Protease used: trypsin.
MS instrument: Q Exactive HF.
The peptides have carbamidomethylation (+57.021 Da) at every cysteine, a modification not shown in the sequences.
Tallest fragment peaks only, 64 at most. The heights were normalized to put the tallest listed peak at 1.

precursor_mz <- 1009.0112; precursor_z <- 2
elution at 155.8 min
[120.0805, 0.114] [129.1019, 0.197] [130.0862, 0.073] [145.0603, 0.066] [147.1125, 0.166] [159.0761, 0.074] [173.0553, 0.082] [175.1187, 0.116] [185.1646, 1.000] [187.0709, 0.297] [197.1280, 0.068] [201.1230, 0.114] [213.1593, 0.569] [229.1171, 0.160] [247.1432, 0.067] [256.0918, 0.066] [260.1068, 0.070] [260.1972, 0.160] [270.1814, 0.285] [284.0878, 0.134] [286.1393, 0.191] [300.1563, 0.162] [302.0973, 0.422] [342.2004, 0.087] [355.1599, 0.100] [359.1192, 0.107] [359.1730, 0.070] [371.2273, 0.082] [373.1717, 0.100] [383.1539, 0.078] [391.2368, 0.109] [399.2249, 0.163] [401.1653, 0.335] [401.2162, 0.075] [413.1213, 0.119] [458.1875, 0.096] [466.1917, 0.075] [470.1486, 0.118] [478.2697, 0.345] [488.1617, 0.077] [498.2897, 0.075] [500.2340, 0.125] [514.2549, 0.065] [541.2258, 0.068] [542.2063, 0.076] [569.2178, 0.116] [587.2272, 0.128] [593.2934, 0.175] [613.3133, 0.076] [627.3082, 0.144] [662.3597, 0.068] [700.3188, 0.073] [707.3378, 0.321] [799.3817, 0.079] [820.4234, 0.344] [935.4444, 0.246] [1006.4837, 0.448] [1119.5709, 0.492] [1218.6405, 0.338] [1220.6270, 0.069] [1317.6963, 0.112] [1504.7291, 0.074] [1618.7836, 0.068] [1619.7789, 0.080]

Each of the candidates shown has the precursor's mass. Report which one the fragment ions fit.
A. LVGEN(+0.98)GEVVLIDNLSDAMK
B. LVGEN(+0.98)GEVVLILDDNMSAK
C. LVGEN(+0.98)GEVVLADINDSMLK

Best fit: C
Matched b and y fragment ions: 12 for A, 12 for B and 19 for C.

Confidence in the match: firm, 98%
Fragment ions:
129.10  y1-H2O
130.09  y1-NH3
145.06  internal-N(+0.98)G-CO
147.11  y1
159.08  internal-GE-CO
173.06  internal-N(+0.98)G
185.16  a2
187.07  internal-GE
201.12  internal-EV-CO
213.16  b2
229.12  internal-EV
260.20  y2
270.18  b3
284.09  internal-GEN(+0.98)-H2O
286.14  internal-VGE
300.16  internal-LAD
302.10  internal-GEN(+0.98)
359.12  internal-GEN(+0.98)G
371.23  a4
391.24  y3
399.22  b4
401.17  internal-VGEN(+0.98)
458.19  internal-DIND
478.27  y4
514.25  b5
593.29  y5
700.32  b7
707.34  y6
799.38  b8
820.42  y7
935.44  y8
1006.48  y9
1119.57  y10
1218.64  y11
1317.70  y12
1618.78  y15
1619.78  y15 iso1